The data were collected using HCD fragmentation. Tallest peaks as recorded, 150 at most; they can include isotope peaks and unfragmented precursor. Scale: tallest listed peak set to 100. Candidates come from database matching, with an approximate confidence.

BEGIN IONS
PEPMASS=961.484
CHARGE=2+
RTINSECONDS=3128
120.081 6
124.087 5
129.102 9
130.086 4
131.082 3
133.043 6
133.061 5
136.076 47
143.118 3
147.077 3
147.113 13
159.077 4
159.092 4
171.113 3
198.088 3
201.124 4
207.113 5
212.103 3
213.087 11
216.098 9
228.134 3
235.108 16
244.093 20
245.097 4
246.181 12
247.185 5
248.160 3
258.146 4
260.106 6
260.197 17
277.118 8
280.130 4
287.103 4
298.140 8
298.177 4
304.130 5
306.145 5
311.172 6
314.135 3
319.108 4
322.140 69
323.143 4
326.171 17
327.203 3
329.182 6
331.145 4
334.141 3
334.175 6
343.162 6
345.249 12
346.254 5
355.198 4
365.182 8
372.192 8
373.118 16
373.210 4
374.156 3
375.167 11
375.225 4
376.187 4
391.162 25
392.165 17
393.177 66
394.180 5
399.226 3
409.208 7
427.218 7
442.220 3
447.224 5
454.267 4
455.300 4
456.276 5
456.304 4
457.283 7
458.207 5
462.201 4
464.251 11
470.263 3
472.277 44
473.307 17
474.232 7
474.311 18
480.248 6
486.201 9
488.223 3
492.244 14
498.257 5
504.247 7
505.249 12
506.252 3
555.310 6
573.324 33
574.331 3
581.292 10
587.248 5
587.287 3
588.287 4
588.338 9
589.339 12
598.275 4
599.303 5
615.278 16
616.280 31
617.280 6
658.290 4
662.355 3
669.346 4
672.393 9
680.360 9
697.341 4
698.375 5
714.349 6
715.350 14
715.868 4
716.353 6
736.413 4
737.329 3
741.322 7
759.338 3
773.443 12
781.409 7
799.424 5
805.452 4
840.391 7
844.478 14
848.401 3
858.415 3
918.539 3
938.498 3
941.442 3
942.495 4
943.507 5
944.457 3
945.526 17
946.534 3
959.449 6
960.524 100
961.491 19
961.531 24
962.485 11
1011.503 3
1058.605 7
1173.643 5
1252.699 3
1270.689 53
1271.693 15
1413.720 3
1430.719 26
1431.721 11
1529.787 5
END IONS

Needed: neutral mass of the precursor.
Mass (neutral) 1920.953 Da, computed as (m/z − 1.00728) × 2.

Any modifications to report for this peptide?
The answer is yes: carbamidomethylation on C6.

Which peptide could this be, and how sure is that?
SAYAVC[Carbamidomethyl]PDITATVTPDLK - secure, 99%

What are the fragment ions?
147.11 (y1+) | 260.20 (y2+) | 375.23 (y3+) | 472.28 (y4+) | 573.32 (y5+) | 672.39 (y6+) | 773.44 (y7+) | 844.48 (y8+) | 945.53 (y9+) | 1058.61 (y10+) | 1173.64 (y11+) | 1270.69 (y12+) | 1430.72 (y13+) | 715.87 (y13++) | 1529.79 (y14+) | 159.08 (b2+) | 322.14 (b3+) | 393.18 (b4+) | 492.24 (b5+) | 129.10 (y1-H2O+) | 130.09 (y1-NH3+) | 454.27 (y4-H2O+) | 555.31 (y5-H2O+) | 304.13 (b3-H2O+) | 375.17 (b4-H2O+) | 474.23 (b5-H2O+) | 131.08 (a2+) | 365.18 (a4+) | 464.25 (a5+) | 143.12 (internal-AV-CO) | 171.11 (internal-AV) | 201.12 (internal-TV) | 207.11 (internal-AY-CO) | 213.09 (internal-PD) | 235.11 (internal-AY) | 260.11 (internal-VC[Carbamidomethyl]) | 298.18 (internal-VTP) | 306.15 (internal-AYA) | 314.14 (internal-TPD) | 326.17 (internal-PDI) | 331.15 (internal-AVC[Carbamidomethyl]) | 334.18 (internal-YAV) | 373.12 (internal-C[Carbamidomethyl]PD) | 373.21 (internal-TATV) | 399.23 (internal-TVTP) | 427.22 (internal-PDIT) | 486.20 (internal-C[Carbamidomethyl]PDI) | 498.26 (internal-PDITA) | 599.30 (internal-PDITAT) | 133.04 (immonium C(cam)) | 136.08 (immonium Y) | 323.14 (b3+ iso1) | 394.18 (b4+ iso1) | 574.33 (y5+ iso1) | 946.53 (y9+ iso1) | 1271.69 (y12+ iso1) | 1431.72 (y13+ iso1)

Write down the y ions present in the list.
y1, y2, y3, y4, y5, y6, y7, y8, y9, y10, y11, y12, y13 and y14.

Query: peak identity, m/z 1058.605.
m/z 1058.605: y10+, the last 10 residues (ITATVTPDLK), charge 1+.

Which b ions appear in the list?
b2, b3, b4 and b5.

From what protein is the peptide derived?
Phosphoribosylformylglycinamidine synthase (PFAS, O15067), residues 826 to 843.